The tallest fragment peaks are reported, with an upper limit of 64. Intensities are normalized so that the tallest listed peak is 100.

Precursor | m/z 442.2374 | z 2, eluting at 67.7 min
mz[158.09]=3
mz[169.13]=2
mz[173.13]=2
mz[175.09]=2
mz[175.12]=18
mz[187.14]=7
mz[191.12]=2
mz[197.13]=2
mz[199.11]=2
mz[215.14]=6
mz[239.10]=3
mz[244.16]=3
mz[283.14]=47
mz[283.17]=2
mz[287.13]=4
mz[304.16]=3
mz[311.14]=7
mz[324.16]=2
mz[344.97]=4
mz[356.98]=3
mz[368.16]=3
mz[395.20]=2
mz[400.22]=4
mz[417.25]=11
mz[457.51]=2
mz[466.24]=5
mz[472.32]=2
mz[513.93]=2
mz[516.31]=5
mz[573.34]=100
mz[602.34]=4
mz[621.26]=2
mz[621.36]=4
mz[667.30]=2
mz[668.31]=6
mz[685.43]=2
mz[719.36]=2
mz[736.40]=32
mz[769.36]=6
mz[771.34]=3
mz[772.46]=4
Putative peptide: FYGVIER, probability 99%
Modified residues: none; Elemental formula: C42H62N10O11; Precursor mass error: +0.3 ppm; Share of listed intensity explained: 73%; Cleavages seen: 6 of 6; Taxon: Aquifex aeolicus; Neutral mass: 882.460 Da; Residues whose order the peaks leave open: none
Peak annotations:
| m/z | ion |
|---|---|
| 158.09 | y1-NH3+ |
| 175.12 | y1+ |
| 283.14 | a2+ |
| 287.13 | y2-NH3+ |
| 304.16 | y2+ |
| 311.14 | b2+ |
| 368.16 | b3+ |
| 400.22 | y3-NH3+ |
| 417.25 | y3+ |
| 516.31 | y4+ |
| 573.34 | y5+ |
| 736.40 | y6+ |

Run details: Sample: Aquifex aeolicus. Conditions of this sample: strain: VF5; material: cells; medium: SME mineral medium with H2/CO2 and thiosulfate; time: late exponential phase; extract: soluble fraction. Cleaved with trypsin. The instrument was Q Exactive, and the fragmentation method was HCD.